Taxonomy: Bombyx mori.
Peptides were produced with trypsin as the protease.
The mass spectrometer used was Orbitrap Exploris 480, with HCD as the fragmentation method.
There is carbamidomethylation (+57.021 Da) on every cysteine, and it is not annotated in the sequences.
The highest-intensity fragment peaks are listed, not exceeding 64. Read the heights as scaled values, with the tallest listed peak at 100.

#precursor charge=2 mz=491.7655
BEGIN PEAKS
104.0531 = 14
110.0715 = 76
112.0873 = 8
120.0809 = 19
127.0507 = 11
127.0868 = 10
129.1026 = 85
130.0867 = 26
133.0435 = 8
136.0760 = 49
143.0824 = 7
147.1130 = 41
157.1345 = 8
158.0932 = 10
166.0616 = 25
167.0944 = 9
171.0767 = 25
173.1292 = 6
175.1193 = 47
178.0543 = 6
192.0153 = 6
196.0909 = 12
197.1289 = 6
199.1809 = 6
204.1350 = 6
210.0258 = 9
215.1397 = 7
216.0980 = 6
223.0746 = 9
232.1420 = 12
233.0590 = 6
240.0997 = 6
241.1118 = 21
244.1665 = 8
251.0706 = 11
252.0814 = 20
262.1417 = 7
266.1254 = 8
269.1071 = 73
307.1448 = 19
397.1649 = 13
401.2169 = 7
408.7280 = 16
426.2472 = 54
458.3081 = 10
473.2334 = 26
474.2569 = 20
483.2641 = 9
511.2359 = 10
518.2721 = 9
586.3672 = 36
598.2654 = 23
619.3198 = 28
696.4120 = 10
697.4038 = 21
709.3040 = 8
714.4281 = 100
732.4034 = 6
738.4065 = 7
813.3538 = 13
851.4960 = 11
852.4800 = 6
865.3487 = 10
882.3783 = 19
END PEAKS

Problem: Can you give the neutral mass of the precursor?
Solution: 981.516 Da, found by subtracting 1.00728 from the m/z and multiplying the difference by 2.

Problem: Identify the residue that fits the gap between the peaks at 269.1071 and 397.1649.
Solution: A difference of 128.0578 is observed; it matches glutamine (Q), residue mass 128.0586.

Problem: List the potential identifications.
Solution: {"MHQQVIAR": "99%"}

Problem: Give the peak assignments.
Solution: 104.0531 [Imm-M] | 110.0715 [Imm-H] | 112.0873 [Imm-R-NH3] | 158.0932 [y1-NH3] | 175.1193 [y1] | 241.1118 [a2] | 269.1071 [b2] | 397.1649 [b3] | 426.2472 [y7²⁺] | 458.3081 [y4] | 586.3672 [y5] | 697.4038 [y6-NH3] | 714.4281 [y6]

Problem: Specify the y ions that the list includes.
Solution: y1, y4, y5, y6 and y7.

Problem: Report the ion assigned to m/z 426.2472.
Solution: m/z 426.2472: y7²⁺, the last 7 residues (HQQVIAR), charge 2+.

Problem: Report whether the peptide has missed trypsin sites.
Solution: No missed cleavages.